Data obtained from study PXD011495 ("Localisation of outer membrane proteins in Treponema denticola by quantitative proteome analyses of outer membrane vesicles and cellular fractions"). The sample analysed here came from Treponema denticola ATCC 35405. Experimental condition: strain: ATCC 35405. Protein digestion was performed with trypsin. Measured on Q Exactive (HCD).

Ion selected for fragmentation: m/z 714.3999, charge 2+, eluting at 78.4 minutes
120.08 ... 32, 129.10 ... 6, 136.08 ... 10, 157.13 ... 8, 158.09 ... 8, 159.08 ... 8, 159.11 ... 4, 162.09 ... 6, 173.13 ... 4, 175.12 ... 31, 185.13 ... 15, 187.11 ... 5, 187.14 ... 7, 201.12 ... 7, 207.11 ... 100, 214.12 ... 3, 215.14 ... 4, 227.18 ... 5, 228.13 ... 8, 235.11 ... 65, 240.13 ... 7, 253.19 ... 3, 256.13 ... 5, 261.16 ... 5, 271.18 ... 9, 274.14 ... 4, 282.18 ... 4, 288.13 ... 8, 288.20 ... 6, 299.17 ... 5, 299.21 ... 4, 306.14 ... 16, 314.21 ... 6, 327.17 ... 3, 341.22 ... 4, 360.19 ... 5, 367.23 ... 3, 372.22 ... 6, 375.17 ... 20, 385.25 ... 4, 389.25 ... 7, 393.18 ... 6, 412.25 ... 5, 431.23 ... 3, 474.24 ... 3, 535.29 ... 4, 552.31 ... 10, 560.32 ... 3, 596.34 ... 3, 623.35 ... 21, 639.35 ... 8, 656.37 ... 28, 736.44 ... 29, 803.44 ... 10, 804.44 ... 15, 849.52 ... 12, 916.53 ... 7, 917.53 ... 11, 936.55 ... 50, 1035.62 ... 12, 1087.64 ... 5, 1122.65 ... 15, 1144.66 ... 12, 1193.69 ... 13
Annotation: 175.12 is y_1 +R | 288.20 is y_2 +L | 389.25 is y_3 +T | 552.31 is y_4 +Y | 623.35 is y_5 +A | 736.44 is y_6 +L | 849.52 is y_7 +I | 936.55 is y_8 +S | 1035.62 is y_9 +V | 1122.65 is y_10 +S | 1193.69 is y_11 +A | 235.11 is b_2 +SF | 306.14 is b_3 +A | 393.18 is b_4 +S | 158.09 is y_1-17 | 271.18 is y_2-17 | 372.22 is y_3-17 | 535.29 is y_4-17 | 288.13 is b_3-18 | 375.17 is b_4-18 | 474.24 is b_5-18 | 207.11 is a_2 | 157.13 is internal LA-28 | 159.08 is internal AS | 159.11 is internal SV-28 | 173.13 is internal SI-28 | 185.13 is internal LA | 187.11 is internal SV | 187.14 is internal TL-28 | 201.12 is internal SI | 215.14 is internal TL | 227.18 is internal IL | 256.13 is internal SVS-18 | 274.14 is internal SVS | 314.21 is internal SIL | 385.25 is internal SILA | 120.08 is imm(F) | 136.08 is imm(Y)
Ranking:
1) SFASVSILAYTLR, high
Modified residues: none
Calculated monoisotopic mass: 1426.7820 Da
Matched intensity: 76%
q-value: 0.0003
Protein's organism: Treponema denticola